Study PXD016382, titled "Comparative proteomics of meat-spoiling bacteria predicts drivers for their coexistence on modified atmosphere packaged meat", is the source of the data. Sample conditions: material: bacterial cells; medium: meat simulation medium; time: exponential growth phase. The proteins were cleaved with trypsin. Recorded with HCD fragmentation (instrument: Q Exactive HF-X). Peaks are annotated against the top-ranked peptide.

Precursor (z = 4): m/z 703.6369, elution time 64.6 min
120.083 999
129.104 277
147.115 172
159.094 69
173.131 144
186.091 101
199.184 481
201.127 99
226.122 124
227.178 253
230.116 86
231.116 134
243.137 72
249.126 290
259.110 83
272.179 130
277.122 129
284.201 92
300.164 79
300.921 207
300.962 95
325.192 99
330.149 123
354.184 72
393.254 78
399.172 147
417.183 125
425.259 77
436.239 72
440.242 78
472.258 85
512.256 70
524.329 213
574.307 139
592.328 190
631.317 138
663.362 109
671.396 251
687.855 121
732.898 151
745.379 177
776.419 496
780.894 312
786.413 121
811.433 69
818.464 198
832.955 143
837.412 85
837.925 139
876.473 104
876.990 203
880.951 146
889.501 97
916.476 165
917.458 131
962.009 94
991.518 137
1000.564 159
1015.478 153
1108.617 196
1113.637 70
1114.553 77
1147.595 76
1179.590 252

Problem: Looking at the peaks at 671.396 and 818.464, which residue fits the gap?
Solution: Taking the difference yields 147.068, in agreement with phenylalanine (F), residue mass 147.068.

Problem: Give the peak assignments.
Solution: y1 at 147.115, y3 at 393.254, y8 at 1000.564, y9 at 1113.637, y12++ at 732.898, y13++ at 776.419, y14++ at 832.955, y15++ at 876.473, y17++ at 962.009, b4 at 425.259, b5 at 524.329, b6 at 671.396, b7 at 818.464, b8 at 889.501, b11 at 1147.595, b11++ at 574.307, y1-H2O at 129.104, int(PQV) at 325.192, int(PQVF) at 472.258, imm. F at 120.083

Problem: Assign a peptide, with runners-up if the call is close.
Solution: KAPQVFFAGNSISSTYLHDLIEFVK
Match probability: 99%

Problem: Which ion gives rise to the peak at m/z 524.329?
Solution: You are looking at b5 at m/z 524.329, which corresponds to the first 5 residues (KAPQV), charge 1+.

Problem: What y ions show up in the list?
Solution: y1, y3, y8, y9, y12, y13, y14, y15 and y17.